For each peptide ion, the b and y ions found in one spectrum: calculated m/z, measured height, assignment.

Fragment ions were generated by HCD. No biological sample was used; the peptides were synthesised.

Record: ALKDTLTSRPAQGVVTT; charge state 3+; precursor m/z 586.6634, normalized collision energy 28
120.066 68 y1
185.128 4 b2
221.113 100 y2
313.223 3 b3
320.182 3 y3
428.250 6 b4
493.785 4 b9++
529.298 8 b5
542.311 6 b10++
641.859 7 b12++
670.370 45 b13++
719.904 87 b14++
743.430 4 b7
769.438 59 b15++
819.962 14 b16++
986.563 4 b9

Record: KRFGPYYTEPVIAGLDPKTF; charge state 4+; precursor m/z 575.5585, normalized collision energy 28
166.086 19 y1
246.644 1 y4++
267.134 4 y2
360.700 2 y6++
395.229 4 y3
424.729 5 y8++
456.740 2 b7++
481.271 3 y9++
492.282 56 y4
507.264 4 b8++
508.273 3 b13+++
571.785 42 b9++
607.309 17 y5
620.311 28 b10++
669.846 100 b11++
720.393 5 y6
726.388 28 b12++
761.906 5 b13++
777.414 28 y7
790.417 13 b14++
848.451 23 y8
904.473 2 b16++
912.473 2 b7
961.535 5 y9
1013.520 2 b8
1142.563 5 b9

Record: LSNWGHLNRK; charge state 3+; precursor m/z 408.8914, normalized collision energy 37
147.113 100 y1
201.123 16 b2
303.214 24 y2
348.167 67 b6++
417.257 21 y3
530.341 30 y4
667.400 30 y5
724.421 31 y6
910.501 10 y7

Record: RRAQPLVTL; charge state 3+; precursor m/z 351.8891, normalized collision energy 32
132.102 28 y1
157.108 1 b2++
192.627 1 b3++
233.150 13 y2
256.656 28 b4++
305.183 34 b5++
361.725 100 b6++
384.247 3 b3
411.259 25 b7++
461.783 5 b8++
512.305 3 b4
609.358 4 b5
722.442 13 b6
821.510 2 b7

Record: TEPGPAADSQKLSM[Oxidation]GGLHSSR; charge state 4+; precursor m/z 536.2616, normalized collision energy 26
231.098 16 b2
243.625 1 y4++
262.151 1 y2
349.183 1 y3
468.574 3 y13+++
474.222 3 y9++
486.242 1 y4
530.595 2 y15+++
530.764 3 y10++
554.274 2 y16+++
586.625 26 y17+++
594.811 1 y11++
605.632 21 y18+++
637.983 100 y19+++
702.357 3 y13++
713.369 1 y7
759.870 4 y14++
795.389 4 y15++
830.907 3 y16++
860.404 1 y8
879.434 3 y17++
907.944 4 y18++
947.436 1 y9

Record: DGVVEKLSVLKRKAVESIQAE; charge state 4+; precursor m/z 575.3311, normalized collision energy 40
148.060 100 y1
173.056 8 b2
219.098 44 y2
272.124 39 b3
371.193 8 b4
500.235 3 b5
613.695 13 b17+++
628.330 2 b6
651.389 10 b18+++
694.076 3 b19+++
726.948 8 b13++
741.414 7 b7
812.001 5 b15++
876.523 4 b16++
920.039 12 b17++
927.515 3 b9
976.581 4 b18++
1324.795 2 b12

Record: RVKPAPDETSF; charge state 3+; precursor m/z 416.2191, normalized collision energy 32
166.086 100 y1
241.166 3 b4++
253.118 17 y2
256.177 6 b2
276.684 5 b5++
325.211 4 b6++
382.724 22 b7++
384.272 14 b3
447.246 12 b8++
481.325 2 b4
497.769 5 b9++
552.362 32 b5
764.441 11 b7
893.484 6 b8

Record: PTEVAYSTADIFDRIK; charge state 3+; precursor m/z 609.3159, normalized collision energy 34
147.113 16 y1
199.108 39 b2
208.653 7 y3++
260.197 7 y2
328.150 45 b3
339.700 12 y5++
396.242 17 y6++
416.298 39 y3
427.219 34 b4
453.756 11 y7++
489.274 13 y8++
498.256 55 b5
531.325 34 y4
539.798 11 y9++
583.314 20 y10++
661.319 23 b6
664.846 22 y11++
678.393 100 y5
700.364 29 y12++
748.351 6 b7
749.899 17 y13++
791.477 43 y6
814.420 17 y14++
864.944 18 y15++
906.504 51 y7
920.436 1 b9
977.541 32 y8
1035.463 8 b10
1078.589 20 y9
1165.621 30 y10
1328.684 14 y11
1399.722 11 y12
1498.790 2 y13

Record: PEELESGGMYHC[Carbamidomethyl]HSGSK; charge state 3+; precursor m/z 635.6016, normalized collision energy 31
147.113 10 y1
227.103 91 b2
234.145 6 y2
291.166 17 y3
356.145 69 b3
378.198 28 y4
406.677 18 y7++
469.229 17 b4
488.209 7 y8++
515.257 19 y5
582.240 16 y10++
598.272 6 b5
610.750 18 y11++
654.266 73 y12++
675.288 43 y6
718.788 56 y13++
775.330 74 y14++
812.347 37 y7
839.851 100 y15++
904.372 67 y16++
975.410 33 y8
1220.494 9 y11
1307.526 21 y12